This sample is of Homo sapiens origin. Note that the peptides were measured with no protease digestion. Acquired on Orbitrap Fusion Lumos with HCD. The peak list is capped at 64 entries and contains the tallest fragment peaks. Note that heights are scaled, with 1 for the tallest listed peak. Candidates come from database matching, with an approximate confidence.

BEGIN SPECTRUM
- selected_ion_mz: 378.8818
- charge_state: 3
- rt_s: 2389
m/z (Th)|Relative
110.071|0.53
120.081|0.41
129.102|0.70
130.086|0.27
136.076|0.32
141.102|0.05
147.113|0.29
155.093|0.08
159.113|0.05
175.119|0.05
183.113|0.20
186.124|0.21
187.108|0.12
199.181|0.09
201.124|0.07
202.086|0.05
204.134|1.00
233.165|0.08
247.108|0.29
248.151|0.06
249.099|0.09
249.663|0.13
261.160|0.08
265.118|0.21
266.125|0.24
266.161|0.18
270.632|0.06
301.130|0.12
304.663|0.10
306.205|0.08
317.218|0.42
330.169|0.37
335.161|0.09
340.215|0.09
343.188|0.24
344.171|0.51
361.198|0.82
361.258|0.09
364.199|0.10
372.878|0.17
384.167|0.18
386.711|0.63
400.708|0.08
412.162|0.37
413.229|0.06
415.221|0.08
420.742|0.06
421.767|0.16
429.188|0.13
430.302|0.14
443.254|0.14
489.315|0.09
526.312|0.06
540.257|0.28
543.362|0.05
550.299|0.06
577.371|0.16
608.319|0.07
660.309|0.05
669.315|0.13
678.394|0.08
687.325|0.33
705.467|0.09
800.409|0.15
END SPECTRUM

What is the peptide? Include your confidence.
EYHKFLIGK (confidence 99%)

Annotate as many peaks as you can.
147.113  y1+
204.134  y2+
317.218  y3+
159.113  y3++
430.302  y4+
577.371  y5+
705.467  y6+
421.767  y7++
129.102  y1-H2O+
130.086  y1-NH3+
186.124  y2-H2O+
187.108  y2-NH3+
412.162  b3-H2O+
540.257  b4-H2O+
270.632  b4-H2O++
687.325  b5-H2O+
800.409  b6-H2O+
400.708  b6-H2O++
265.118  a2+
372.878  prec-H2O+++
233.165  FL-CO internal
261.160  FL internal
266.161  HK internal
301.130  YH internal
413.229  HKF internal
526.312  HKFL internal
110.071  immonium H
120.081  immonium F
136.076  immonium Y

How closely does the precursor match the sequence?
The calculated m/z equals 378.8817; accordingly, the error equals +0.2 ppm.